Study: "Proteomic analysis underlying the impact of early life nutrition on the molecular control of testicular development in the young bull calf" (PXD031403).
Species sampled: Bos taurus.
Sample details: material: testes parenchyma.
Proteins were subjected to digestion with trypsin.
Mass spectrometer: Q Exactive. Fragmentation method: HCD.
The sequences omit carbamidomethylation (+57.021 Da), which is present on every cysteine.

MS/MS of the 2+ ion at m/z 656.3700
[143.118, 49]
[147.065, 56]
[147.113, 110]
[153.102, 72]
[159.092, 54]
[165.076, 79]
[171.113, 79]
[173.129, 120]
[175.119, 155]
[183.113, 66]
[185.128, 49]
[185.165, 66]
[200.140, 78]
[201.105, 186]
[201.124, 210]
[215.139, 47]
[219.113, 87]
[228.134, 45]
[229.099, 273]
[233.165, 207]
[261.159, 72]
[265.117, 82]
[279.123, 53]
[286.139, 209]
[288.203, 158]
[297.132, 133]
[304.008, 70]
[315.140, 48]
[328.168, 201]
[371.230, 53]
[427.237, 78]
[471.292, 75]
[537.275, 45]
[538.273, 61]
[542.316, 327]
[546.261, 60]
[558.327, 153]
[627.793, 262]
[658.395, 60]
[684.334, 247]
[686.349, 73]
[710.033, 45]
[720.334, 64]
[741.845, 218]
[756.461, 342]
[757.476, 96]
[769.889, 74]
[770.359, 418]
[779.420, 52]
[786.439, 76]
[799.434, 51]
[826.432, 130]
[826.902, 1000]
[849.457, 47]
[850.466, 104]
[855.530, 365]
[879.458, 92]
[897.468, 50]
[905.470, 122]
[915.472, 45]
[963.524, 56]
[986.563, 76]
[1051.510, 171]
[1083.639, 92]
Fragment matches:
m/z 147.11: y1
m/z 200.14: y2-H2O
m/z 201.12: a2
m/z 228.13: int(VGA)
m/z 328.17: int(VPM)
m/z 427.24: int(VPMV)
m/z 471.29: y5
m/z 538.27: b5-H2O
m/z 542.32: y11^2
m/z 558.33: y6
m/z 756.46: y8
m/z 855.53: y9
m/z 986.56: y10
Assignment: EVPMVVVSPVGAK
Certainty: high, 99%
Precursor mass error: -1.0 ppm | Explained intensity: 25% | Bonds covered: 7 of 12 | Organism: Bos taurus | Precursor neutral mass: 1310.725 Da | Residues whose order the peaks leave open: E1-V2, P9-A12